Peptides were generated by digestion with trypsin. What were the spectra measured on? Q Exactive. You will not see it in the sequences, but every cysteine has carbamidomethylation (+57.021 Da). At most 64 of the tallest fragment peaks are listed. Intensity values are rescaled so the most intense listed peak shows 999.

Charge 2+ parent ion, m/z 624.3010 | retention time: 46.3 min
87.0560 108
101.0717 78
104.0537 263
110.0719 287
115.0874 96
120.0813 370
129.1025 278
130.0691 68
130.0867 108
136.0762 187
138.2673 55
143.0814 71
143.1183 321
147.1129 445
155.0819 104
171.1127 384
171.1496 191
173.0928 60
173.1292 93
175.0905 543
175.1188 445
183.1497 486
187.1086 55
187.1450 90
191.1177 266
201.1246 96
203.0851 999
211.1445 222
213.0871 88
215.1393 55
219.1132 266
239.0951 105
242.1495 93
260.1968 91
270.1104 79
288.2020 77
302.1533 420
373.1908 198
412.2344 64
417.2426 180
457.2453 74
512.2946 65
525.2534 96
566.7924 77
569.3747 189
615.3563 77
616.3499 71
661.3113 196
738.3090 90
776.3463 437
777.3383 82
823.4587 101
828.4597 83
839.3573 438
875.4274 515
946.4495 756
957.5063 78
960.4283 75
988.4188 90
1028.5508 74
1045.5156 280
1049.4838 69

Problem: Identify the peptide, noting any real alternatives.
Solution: MAVAVDEDEIR [confident]

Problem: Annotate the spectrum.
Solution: 104.0537 M immonium; 143.1183 internal AV-CO; 171.1127 internal AV; 175.0905 a2; 175.1188 y1; 203.0851 b2; 242.1495 internal AVA; 288.2020 y2; 302.1533 b3; 373.1908 b4; 417.2426 y3; 661.3113 y5; 776.3463 y6; 946.4495 y8; 1045.5156 y9